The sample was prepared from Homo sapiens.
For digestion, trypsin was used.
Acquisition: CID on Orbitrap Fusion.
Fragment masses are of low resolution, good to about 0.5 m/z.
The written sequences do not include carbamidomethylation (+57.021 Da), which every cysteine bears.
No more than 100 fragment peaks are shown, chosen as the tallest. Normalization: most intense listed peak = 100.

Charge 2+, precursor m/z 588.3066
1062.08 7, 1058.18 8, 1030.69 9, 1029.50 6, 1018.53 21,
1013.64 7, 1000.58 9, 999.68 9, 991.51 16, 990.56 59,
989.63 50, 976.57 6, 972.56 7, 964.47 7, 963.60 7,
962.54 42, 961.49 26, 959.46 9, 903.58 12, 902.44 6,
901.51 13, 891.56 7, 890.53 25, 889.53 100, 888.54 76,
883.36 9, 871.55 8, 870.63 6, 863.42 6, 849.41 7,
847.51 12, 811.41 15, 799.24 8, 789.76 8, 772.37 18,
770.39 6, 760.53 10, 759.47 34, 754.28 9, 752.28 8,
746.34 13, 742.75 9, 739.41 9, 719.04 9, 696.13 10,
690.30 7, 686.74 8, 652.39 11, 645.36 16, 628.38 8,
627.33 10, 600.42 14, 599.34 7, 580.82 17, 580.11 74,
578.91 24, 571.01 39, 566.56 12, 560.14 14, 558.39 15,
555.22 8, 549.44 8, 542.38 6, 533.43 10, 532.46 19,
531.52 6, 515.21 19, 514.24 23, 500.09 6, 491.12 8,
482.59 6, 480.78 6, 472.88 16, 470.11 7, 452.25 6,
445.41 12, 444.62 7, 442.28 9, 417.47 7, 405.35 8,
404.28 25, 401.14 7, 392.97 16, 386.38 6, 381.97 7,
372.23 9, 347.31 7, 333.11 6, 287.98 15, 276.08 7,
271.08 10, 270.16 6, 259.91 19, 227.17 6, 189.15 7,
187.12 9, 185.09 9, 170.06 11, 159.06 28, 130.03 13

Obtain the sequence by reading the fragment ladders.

The precursor at m/z 588.3066, charge 2+, has a neutral mass of 1174.599 Da.

Take water plus a proton (19.018) as the start and read the y series from the C-terminus:
y? 347.31: +328.29 = a gap, left open
y? 404.28: +56.97 = G
y? 532.46: +128.18 = K/Q
y? 645.36: +112.90 = L/I
y? 759.47: +114.11 = N
y? 888.54: +129.07 = E
y? 989.63: +101.09 = T
Step from the final y ion to the whole peptide (MH+): 185.98 = W

Starting from a proton (1.007), the b series reads from the N-terminus:
b? 772.37: +771.36 = a gap, left open
b? 1029.50: +257.13 = possibly A + W, or C(+57.02) + P, or E + K/Q, or R + T
The whole peptide (MH+ - H2O) lies 128.10 above the last b ion, matching K/Q

b 1029.50 plus y 347.31 differs from the neutral mass plus two protons by 200.20 = possibly A + E, or L/I + S, or T + V

Reading, N- to C-terminus: WTENL(K/Q)G<200.20>(K/Q) (unresolved stretches are given as masses). Any L could be I.

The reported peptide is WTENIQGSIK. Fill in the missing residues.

SI accounts for the 200.20 gap (calc. 200.116).
Calculated mass 1174.598 Da; observed 1174.599 Da.

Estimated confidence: confident
Interpreted peaks:
270.16 → b2-H2O
347.31 → y3
404.28 → y4
405.35 → y4 iso1
514.24 → b4-NH3
532.46 → y5
627.33 → b5-NH3
645.36 → y6
759.47 → y7
760.53 → y7 iso1
772.37 → b6
811.41 → b7-H2O
871.55 → y8-NH3
888.54 → y8
972.56 → y9-NH3
989.63 → y9
1029.50 → b9